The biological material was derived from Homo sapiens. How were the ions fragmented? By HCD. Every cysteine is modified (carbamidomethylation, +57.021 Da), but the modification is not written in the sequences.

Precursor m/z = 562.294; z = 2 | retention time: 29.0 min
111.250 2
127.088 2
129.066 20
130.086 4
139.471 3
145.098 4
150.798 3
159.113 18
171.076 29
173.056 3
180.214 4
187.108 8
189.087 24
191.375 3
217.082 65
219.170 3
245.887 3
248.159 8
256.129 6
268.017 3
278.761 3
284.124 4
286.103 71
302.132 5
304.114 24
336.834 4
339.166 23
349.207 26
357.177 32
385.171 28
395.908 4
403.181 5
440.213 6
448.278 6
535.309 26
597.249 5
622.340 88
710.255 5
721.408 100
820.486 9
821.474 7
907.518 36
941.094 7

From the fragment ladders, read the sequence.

The precursor's neutral mass is 1122.573 Da, given m/z 562.294 and charge 2+.

Series: y; read from: C-terminus; start: water plus a proton (19.018):
y2 248.159: +229.141 = perhaps K + T (order unknown)
y3 349.207: +101.048 = T
y4 448.278: +99.071 = V
y5 535.309: +87.031 = S
y6 622.340: +87.031 = S
y7 721.408: +99.068 = V
Subtract the last y ion from the whole peptide (MH+): 402.17 = a gap, left open

The b series is read from the N-terminus and starts from a proton (1.007):
b2 217.082: +216.075 = perhaps D + T, or E + S (order unknown)
b3 304.114: +87.032 = S
b4 403.181: +99.067 = V

Partial sequence: [216.075 Da]SVVSSVT[229.141 Da].

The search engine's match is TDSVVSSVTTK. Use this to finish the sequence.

- TD: calculated 216.075, observed 216.075
- TK: calculated 229.143, observed 229.141
Whole peptide: calculated 1122.577 Da, measured 1122.573.

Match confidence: confident
Matched peaks: y2 (248.159), y3 (349.207), y4 (448.278), y5 (535.309), y6 (622.340), y7 (721.408), b2 (217.082), b3 (304.114), b4 (403.181), y1-NH3 (130.086), b3-H2O (286.103), b4-H2O (385.171), a2 (189.087), int(SV-CO) (159.113), int(SV) (187.108), int(DSV-H2O) (284.124), int(DSV) (302.132)